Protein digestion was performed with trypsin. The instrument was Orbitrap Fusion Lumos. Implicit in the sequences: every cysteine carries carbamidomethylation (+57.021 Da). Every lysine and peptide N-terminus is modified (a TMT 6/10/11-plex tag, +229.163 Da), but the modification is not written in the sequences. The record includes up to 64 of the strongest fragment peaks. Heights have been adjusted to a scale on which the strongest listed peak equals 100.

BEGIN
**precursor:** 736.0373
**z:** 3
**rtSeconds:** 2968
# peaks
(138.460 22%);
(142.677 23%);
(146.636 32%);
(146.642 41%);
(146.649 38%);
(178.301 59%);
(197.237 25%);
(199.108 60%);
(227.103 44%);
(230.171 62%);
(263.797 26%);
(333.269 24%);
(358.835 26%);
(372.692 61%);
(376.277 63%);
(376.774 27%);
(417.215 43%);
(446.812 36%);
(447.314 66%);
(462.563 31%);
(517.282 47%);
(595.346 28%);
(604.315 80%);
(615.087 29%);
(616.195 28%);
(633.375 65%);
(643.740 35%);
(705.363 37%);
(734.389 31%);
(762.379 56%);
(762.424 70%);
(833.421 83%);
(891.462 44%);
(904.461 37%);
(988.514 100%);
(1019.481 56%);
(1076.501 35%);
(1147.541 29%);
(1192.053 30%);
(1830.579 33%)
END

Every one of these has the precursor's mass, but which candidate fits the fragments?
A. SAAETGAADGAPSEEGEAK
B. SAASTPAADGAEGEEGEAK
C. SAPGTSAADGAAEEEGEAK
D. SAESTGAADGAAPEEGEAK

SAESTGAADGAAPEEGEAK, candidate D. The matched b and y ions number 5 for A, 5 for B, 5 for C and 15 for D.

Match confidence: high
Fragment assignments: 988.51 -> y7 | 833.42 -> b7 | 604.32 -> b4 | 762.42 -> y5 | 447.31 -> y2 | 633.38 -> y4 | 376.28 -> y1 | 230.17 -> tag ion | 199.11 -> internal-PE-28 | 762.38 -> b6 | 1019.48 -> b9 | 517.28 -> b3 | 227.10 -> internal-PE | 891.46 -> y6 | 705.36 -> b5 | 904.46 -> b8 | 1076.50 -> b10 | 734.39 -> a6 | 1147.54 -> b11